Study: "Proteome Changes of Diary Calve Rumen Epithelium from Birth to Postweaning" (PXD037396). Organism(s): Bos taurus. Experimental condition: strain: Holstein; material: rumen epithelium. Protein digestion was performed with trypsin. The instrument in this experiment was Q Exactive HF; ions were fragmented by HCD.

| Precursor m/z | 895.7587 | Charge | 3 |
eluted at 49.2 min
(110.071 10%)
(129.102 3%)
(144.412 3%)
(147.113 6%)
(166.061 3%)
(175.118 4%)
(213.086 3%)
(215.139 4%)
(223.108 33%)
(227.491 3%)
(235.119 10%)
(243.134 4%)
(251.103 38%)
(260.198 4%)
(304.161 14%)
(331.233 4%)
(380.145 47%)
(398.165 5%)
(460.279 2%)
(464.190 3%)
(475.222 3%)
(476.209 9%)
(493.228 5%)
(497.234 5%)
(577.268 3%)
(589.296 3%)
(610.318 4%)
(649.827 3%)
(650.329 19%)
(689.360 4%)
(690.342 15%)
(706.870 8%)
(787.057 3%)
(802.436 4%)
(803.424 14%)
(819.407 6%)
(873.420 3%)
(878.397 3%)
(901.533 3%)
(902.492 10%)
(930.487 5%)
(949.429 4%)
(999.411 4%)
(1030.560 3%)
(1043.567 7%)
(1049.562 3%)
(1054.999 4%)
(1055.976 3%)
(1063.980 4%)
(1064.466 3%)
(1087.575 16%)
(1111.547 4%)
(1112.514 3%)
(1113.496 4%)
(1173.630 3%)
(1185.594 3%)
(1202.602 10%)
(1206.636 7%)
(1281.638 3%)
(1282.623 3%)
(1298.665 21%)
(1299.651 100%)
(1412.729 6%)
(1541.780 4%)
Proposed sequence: NDPHLC(+57.02)DFIETHYLNEQVEAIK [90%]
Modified residues: carbamidomethylation on C6
Formula: C118H177N31O39S
Theoretical neutral mass: 2684.2541 Da
Error: +0.1 ppm
Intensity explained: 15%
Cleavages seen: 13 of 21
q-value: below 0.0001
Order not fixed by the main ion series: N1-D2, C6-F8, I9-H12, N15-Q17
Identified fragments:
(110.071 10%) "imm(H)"
(129.102 3%) "y1-H2O"
(144.412 3%) "unassigned"
(147.113 6%) "y1"
(166.061 3%) "unassigned"
(175.118 4%) "unassigned"
(213.086 3%) "unassigned"
(215.139 4%) "unassigned"
(223.108 33%) "unassigned"
(227.491 3%) "unassigned"
(235.119 10%) "unassigned"
(243.134 4%) "unassigned"
(251.103 38%) "unassigned"
(260.198 4%) "y2"
(304.161 14%) "unassigned"
(331.233 4%) "y3"
(380.145 47%) "unassigned"
(398.165 5%) "unassigned"
(460.279 2%) "y4"
(464.190 3%) "b4"
(475.222 3%) "unassigned"
(476.209 9%) "unassigned"
(493.228 5%) "unassigned"
(497.234 5%) "unassigned"
(577.268 3%) "b5"
(589.296 3%) "unassigned"
(610.318 4%) "unassigned"
(649.827 3%) "unassigned"
(650.329 19%) "unassigned"
(689.360 4%) "unassigned"
(690.342 15%) "unassigned"
(706.870 8%) "unassigned"
(787.057 3%) "y19(3+)"
(802.436 4%) "unassigned"
(803.424 14%) "unassigned"
(819.407 6%) "y20(3+)"
(873.420 3%) "unassigned"
(878.397 3%) "b14(2+)"
(901.533 3%) "unassigned"
(902.492 10%) "unassigned"
(930.487 5%) "y8"
(949.429 4%) "unassigned"
(999.411 4%) "b8"
(1030.560 3%) "unassigned"
(1043.567 7%) "y9"
(1049.562 3%) "unassigned"
(1054.999 4%) "y17(2+)"
(1055.976 3%) "unassigned"
(1063.980 4%) "b17(2+)"
(1064.466 3%) "unassigned"
(1087.575 16%) "unassigned"
(1111.547 4%) "y18(2+)"
(1112.514 3%) "unassigned"
(1113.496 4%) "b18(2+)"
(1173.630 3%) "unassigned"
(1185.594 3%) "unassigned"
(1202.602 10%) "unassigned"
(1206.636 7%) "y10"
(1281.638 3%) "unassigned"
(1282.623 3%) "unassigned"
(1298.665 21%) "unassigned"
(1299.651 100%) "unassigned"
(1412.729 6%) "unassigned"
(1541.780 4%) "unassigned"